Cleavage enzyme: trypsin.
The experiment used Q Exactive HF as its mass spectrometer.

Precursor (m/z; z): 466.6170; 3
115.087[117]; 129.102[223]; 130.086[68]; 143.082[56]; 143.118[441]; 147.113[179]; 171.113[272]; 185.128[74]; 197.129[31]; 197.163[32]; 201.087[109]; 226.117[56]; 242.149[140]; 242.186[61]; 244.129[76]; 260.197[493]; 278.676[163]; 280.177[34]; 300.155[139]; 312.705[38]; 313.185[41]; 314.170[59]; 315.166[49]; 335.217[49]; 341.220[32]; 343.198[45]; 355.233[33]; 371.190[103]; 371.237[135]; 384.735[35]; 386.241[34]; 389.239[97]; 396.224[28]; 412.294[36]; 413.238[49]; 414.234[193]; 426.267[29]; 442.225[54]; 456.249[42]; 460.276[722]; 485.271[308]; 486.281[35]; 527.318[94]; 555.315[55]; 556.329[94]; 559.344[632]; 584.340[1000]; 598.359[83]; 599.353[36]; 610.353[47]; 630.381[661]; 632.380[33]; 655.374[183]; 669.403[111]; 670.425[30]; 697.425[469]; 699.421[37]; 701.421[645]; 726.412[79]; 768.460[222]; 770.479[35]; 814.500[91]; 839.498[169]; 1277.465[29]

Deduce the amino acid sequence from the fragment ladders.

The 3+ precursor at m/z 466.6170 corresponds to a neutral mass of 1396.829 Da.

Series: y; read from: C-terminus; start: water plus a proton (19.018):
y1 147.113: +128.095 = K
y2 260.197: +113.084 = L/I
y3 389.239: +129.042 = E
y4 460.276: +71.037 = A
y5 559.344: +99.068 = V
y6 630.381: +71.037 = A
y7 701.421: +71.040 = A
y8 814.500: +113.079 = L/I
Intact peptide (MH+) less the final y ion: 583.34 = a stretch that the mass alone does not identify

b series | from N-terminus | start H+ (1.007):
b2 171.113: +170.106 = a gap that fits A + V, or G + L/I (order open)
b4 414.234: +243.121 = a gap that fits D + K, or R + S (order open)
b5 485.271: +71.037 = A
b6 584.340: +99.069 = V
b7 697.425: +113.085 = L/I
b8 768.460: +71.035 = A
b9 839.498: +71.038 = A

Combined: [gap 170.106][gap 243.121]AVLAAVAELK. These steps give only the mass of each gap. Any L could be I.

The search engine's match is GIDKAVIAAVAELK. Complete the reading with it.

The gap of 170.106 is GI, calculated 170.106.
The gap of 243.121 is DK, calculated 243.122.
Total: 1396.829 Da calculated, 1396.829 Da from the precursor.

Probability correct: 99%
Labelled peaks: 115.087 is int. AA-CO, 129.102 is y1-H2O, 130.086 is y1-NH3, 143.082 is int. AA, 143.118 is a2, 147.113 is y1, 171.113 is b2, 185.128 is int. IA, 201.087 is int. AE, 242.149 is int. AAV, 242.186 is y2-H2O, 244.129 is int. DK, 260.197 is y2, 280.177 is y5++, 300.155 is int. VAE, 313.185 is int. AAVA, 314.170 is int. AEL, 315.166 is int. DKA, 355.233 is int. AVIA, 371.190 is int. AVAE, 384.735 is b8++, 386.241 is a4, 389.239 is y3, 396.224 is b4-H2O, 412.294 is int. KAVI, 413.238 is int. VAEL, 414.234 is b4, 460.276 is y4, 485.271 is b5, 559.344 is y5, 584.340 is b6, 630.381 is y6, 697.425 is b7, 699.421 is precursor++, 701.421 is y7, 768.460 is b8, 814.500 is y8, 839.498 is b9